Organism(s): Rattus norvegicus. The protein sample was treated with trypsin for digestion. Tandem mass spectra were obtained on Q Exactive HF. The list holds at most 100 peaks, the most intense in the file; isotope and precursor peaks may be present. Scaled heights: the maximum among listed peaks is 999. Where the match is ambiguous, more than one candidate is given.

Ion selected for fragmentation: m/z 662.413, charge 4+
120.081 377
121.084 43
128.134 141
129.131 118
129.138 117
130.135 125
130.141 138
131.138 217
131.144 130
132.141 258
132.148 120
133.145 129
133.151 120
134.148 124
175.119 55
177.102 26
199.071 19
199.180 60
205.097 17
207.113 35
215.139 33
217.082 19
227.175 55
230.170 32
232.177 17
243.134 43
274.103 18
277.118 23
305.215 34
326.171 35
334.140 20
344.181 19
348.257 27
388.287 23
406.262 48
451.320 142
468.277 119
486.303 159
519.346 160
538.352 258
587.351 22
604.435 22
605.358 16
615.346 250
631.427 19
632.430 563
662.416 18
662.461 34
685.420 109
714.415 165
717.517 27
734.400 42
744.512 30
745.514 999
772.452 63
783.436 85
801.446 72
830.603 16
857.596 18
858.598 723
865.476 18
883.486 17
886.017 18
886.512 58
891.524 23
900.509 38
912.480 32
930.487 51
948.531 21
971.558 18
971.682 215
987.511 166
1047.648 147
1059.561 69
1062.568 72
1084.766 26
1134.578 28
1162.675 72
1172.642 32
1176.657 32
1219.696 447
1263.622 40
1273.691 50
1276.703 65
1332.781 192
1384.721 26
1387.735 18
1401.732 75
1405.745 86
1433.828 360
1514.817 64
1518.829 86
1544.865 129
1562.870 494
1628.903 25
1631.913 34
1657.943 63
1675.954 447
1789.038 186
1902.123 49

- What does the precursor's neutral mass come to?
  Take the m/z, subtract 1.00728, multiply what remains by 4, and you get 2645.623 Da.

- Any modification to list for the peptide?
  Yes, list a TMTpro tag on the N-terminus and a TMTpro tag on K13.

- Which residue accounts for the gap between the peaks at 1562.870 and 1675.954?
  Measured gap 113.084 versus residue mass 113.084: a match to leucine or isoleucine (L/I).

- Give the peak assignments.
  175.119,y1 +R
486.303,y4 +PTI
615.346,y5 +E
1047.648,y6 +K(+304.21)
1162.675,y7 +D
1219.696,y8 +G
1332.781,y9 +L
1433.828,y10 +T
1562.870,y11 +E
1675.954,y12 +L
1789.038,y13 +L
1902.123,y14 +L
406.262,b1 +(+304.21)-T
519.346,b2 +I
632.430,b3 +L
745.514,b4 +L
858.598,b5 +L
971.682,b6 +L
1084.766,b7 +L
1544.865,y11-H2O
1657.943,y12-H2O
886.017,y13-H2O²⁺
886.512,y13-NH3²⁺
604.435,a3
717.517,a4
830.603,a5
662.416,parent⁴⁺
199.180,IL-CO internal
215.139,TL internal
227.175,IL internal
243.134,LE internal
326.171,LET-H2O internal
344.181,LET internal
605.358,GDK(+304.21) internal
734.400,GDK(+304.21)E internal
305.215,tag ion
128.134,reporter ion
129.131,reporter ion
129.138,reporter ion
130.135,reporter ion
130.141,reporter ion
131.138,reporter ion
131.144,reporter ion
132.141,reporter ion
132.148,reporter ion
133.145,reporter ion
133.151,reporter ion
134.148,reporter ion

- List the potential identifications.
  {"(+304.21)-TILLLLLETLGDK(+304.21)EPTIR": "99%"}